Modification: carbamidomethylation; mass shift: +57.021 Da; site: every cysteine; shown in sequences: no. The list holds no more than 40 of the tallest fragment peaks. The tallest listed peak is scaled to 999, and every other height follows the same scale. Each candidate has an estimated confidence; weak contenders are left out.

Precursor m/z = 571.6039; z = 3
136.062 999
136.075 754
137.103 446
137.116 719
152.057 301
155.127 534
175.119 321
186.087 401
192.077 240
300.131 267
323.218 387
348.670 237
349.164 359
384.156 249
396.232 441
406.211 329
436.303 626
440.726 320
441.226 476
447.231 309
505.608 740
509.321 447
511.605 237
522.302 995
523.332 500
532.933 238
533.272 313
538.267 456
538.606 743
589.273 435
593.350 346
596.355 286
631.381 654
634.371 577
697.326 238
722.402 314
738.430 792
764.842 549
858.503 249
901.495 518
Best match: no peptide assigned
Observed mass: 1711.790 Da

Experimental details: The sample is from Homo sapiens. Data acquired on Orbitrap Fusion.